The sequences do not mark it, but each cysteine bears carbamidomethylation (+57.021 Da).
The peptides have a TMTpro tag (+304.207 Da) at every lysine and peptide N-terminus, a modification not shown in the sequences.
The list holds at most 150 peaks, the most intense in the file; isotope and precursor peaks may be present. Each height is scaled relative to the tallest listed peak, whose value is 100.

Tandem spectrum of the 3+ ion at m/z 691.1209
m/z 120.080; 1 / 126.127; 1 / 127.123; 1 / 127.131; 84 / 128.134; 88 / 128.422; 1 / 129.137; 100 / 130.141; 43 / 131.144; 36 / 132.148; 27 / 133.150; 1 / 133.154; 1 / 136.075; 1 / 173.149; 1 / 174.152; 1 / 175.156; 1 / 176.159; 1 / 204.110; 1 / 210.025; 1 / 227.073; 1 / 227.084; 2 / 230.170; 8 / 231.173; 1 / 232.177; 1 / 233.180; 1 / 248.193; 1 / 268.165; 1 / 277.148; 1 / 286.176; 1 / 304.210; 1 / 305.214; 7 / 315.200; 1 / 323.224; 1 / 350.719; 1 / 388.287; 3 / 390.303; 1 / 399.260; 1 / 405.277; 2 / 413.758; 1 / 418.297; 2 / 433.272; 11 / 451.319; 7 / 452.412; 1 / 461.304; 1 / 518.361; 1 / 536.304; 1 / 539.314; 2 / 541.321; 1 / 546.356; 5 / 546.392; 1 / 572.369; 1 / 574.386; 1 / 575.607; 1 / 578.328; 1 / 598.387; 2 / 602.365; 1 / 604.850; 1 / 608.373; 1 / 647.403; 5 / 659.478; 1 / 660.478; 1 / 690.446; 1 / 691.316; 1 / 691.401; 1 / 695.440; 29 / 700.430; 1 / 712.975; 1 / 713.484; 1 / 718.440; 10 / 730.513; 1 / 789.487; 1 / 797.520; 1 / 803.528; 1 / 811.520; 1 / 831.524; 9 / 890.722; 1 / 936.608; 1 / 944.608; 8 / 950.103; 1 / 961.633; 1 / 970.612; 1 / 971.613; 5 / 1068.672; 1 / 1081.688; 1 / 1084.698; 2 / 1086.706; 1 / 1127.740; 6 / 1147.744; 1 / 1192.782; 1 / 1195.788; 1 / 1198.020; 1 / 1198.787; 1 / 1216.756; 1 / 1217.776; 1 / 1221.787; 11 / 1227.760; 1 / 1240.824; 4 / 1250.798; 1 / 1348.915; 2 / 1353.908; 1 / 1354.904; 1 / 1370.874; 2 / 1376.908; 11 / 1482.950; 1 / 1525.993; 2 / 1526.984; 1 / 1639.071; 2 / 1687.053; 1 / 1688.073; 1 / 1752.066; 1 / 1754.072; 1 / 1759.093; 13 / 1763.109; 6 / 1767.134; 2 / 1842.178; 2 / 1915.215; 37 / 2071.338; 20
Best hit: QITAIIKPFK
How sure: 99%
Other contenders: none in contention
PTMs: only the fixed ones | Calculated monoisotopic mass: 2070.3387 Da | Matched intensity: 81% | Backbone bonds with an ion: 9 of 9 | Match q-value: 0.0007
Peak labels: [(120.080, "imm. F"), (126.127, "reporter ion"), (127.123, "reporter ion"), (127.131, "reporter ion"), (128.134, "reporter ion"), (129.137, "reporter ion"), (130.141, "reporter ion"), (131.144, "reporter ion"), (132.148, "reporter ion"), (133.150, "reporter ion"), (133.154, "reporter ion"), (268.165, "int(ITA-18)"), (286.176, "int(ITA)"), (305.214, "whole tag"), (399.260, "int(ITAI)"), (405.277, "a1"), (433.272, "b1"), (451.319, "y1"), (518.361, "a2"), (546.356, "b2"), (546.392, "int(IK)"), (598.387, "y2"), (647.403, "b3"), (659.478, "int(IIK)"), (690.446, "a4"), (695.440, "y3"), (700.430, "b4-18"), (712.975, "y7(2+)"), (718.440, "b4"), (730.513, "int(AIIK)"), (803.528, "a5"), (811.520, "y9-17(2+)"), (831.524, "b5"), (944.608, "b6"), (1127.740, "y4"), (1240.824, "y5"), (1348.915, "a7"), (1353.908, "y6"), (1354.904, "y6 isotope"), (1376.908, "b7"), (1525.993, "y8"), (1526.984, "y8 isotope"), (1639.071, "y9"), (2071.338, "p")]

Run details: Proteolysis was carried out with trypsin. Spectrometer: Orbitrap Exploris 480. These are deconvoluted peaks, so an ion of higher charge, the precursor included, can appear at its 1+ m/z.